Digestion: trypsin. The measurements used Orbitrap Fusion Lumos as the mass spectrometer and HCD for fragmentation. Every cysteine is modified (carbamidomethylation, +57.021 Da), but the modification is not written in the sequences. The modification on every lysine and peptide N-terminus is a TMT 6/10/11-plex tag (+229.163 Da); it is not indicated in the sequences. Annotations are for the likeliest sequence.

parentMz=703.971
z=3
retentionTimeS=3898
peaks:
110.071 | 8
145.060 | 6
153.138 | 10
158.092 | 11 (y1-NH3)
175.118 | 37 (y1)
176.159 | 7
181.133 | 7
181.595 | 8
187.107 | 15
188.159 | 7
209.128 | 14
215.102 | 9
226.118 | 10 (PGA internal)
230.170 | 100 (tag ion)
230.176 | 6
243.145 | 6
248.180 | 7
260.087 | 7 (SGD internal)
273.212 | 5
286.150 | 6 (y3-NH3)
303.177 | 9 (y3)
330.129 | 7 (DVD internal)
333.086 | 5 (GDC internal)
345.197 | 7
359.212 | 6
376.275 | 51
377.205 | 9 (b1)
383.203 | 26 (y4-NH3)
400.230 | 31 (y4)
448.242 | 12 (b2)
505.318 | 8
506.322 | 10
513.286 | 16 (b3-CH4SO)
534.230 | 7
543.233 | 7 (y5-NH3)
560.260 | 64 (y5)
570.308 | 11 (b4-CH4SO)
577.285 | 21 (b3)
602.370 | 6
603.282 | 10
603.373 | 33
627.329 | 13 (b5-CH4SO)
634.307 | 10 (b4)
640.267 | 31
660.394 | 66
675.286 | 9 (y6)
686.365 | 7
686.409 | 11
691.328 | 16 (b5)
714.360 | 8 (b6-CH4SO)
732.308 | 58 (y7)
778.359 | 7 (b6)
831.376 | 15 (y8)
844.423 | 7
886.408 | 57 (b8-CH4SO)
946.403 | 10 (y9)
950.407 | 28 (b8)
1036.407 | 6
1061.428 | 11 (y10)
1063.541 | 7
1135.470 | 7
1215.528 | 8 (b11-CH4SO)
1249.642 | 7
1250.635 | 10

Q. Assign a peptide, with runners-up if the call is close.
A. M[Oxidation]AEGGSGDVDDVGDCPGAR
P(correct): 99%

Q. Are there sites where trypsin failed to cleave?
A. No, none.

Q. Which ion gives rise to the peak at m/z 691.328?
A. The peak at m/z 691.328 comes from b5, that is, the first 5 residues (MAEGG), charge 1+.